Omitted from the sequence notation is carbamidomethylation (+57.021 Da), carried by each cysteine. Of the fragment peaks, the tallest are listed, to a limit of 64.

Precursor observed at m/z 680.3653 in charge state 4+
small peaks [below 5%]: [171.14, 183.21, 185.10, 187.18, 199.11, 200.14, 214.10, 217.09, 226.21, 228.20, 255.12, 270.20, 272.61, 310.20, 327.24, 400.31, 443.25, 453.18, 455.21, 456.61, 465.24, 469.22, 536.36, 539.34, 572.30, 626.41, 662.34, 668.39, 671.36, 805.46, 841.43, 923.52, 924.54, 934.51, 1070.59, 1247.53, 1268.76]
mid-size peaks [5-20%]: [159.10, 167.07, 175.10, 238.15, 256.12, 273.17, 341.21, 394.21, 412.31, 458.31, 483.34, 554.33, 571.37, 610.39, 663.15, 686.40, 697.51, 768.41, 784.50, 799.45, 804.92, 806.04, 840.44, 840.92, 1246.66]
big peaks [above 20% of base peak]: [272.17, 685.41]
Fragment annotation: y1 +R = 175.10; y2 +P = 272.17; y4 +AD = 458.31; y5 +L = 571.37; y7 +VN = 784.50; b2 +TP = 199.11; b3 +A = 270.20; b4 +A = 341.21; b5 +A = 412.31; b6 +A = 483.34; b7 +A = 554.33; b9 +MN = 799.45; b12 +LAS = 1070.59; b17^2 = 804.92; y9-H2O = 924.54; b7-H2O = 536.36; y6 or b8 = 685.41; y26^3 or b18^2 = 840.92; y5 M+1 = 572.30
Match: TPAAAAAMNLASPR(me)TAVAPSAVNLADPR
Estimated confidence: moderate

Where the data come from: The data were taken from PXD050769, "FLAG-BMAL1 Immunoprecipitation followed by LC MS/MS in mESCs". The sample material stems from Mus musculus. Nuclear extracts; anti-FLAG IP on Protein G magnetic beads; on-bead reduction, alkylation, trypsin digestion; C18 desalting. nanoLC (50 cm C18, 60 min gradient) on Orbitrap Fusion Lumos, positive DDA, HCD with ion-trap MS2. Experimental condition: strain: embryonic stem cells; material: nuclear extract; genotype: FLAG-BMAL1 expressing; treatment: anti-FLAG immunoprecipitation; extract: anti-FLAG pull-down, on-bead tryptic digest. The digestion used trypsin. These are HCD spectra. The fragment scans are low resolution (about ±0.5 m/z).